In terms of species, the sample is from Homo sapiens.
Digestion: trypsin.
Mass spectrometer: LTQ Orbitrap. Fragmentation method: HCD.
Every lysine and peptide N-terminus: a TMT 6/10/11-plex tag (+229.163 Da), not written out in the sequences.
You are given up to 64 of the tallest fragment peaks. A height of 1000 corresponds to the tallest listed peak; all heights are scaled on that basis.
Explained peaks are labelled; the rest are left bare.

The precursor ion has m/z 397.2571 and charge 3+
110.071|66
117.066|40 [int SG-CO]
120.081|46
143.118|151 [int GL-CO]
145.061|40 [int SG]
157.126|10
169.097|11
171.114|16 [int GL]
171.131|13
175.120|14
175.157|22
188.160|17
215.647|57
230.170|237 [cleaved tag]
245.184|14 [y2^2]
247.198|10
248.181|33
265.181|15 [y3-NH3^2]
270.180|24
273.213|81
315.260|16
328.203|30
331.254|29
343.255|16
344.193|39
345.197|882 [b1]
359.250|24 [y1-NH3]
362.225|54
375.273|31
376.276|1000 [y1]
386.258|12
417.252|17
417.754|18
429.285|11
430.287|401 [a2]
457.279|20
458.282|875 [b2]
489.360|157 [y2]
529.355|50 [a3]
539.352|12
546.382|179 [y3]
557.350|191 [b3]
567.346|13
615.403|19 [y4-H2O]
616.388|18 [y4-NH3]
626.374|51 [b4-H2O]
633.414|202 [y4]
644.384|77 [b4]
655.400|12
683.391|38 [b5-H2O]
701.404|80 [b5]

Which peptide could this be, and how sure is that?
DIVSGLK (probable); else DLVSGLK (unlikely)

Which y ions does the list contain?
y1, y2, y3 and y4.

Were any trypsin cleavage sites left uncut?
None.

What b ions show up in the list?
b1, b2, b3, b4 and b5.

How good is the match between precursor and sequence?
Error in ppm: +0.9 (calculated m/z 397.2567).